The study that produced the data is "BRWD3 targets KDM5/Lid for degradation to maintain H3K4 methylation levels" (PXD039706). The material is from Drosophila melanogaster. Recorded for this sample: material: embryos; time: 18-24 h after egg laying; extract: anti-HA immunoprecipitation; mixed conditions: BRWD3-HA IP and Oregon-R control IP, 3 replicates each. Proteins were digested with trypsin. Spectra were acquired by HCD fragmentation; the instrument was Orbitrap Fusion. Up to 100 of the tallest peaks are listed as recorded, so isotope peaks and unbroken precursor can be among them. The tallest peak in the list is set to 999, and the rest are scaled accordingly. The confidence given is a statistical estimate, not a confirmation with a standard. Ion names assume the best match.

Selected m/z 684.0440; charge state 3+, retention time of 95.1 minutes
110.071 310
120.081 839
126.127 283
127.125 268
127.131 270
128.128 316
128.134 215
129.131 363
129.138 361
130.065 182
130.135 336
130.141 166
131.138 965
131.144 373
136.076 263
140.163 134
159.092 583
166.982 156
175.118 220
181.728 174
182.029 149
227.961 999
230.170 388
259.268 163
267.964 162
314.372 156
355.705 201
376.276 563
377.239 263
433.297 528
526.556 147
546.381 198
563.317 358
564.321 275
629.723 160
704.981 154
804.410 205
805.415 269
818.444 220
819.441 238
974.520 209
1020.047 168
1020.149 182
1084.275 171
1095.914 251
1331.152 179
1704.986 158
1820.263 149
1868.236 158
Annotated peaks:
mz,ion
120.081,imm. F
126.127,tag reporter
127.125,tag reporter
127.131,tag reporter
128.128,tag reporter
128.134,tag reporter
129.131,tag reporter
129.138,tag reporter
130.135,tag reporter
130.141,tag reporter
131.138,tag reporter
131.144,tag reporter
159.092,imm. W
230.170,cleaved tag
376.276,y1
377.239,b1
433.297,y2
546.381,y3
563.317,b2
564.321,b2 M+1
818.444,b5
Candidates, best first: {"[TMT6plex]-FWPTGWGDLTNLGK[TMT6plex]": "90%"}
Modified residues: a TMT 6/10/11-plex tag on the N-terminus and a TMT 6/10/11-plex tag on K14; Calculated monoisotopic mass: 2049.1089 Da; Precursor mass error: +0.6 ppm; Explained intensity: 57%; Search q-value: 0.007; Protein's organism: Drosophila melanogaster; Residues the ladder does not order: P3-G5, W6-N11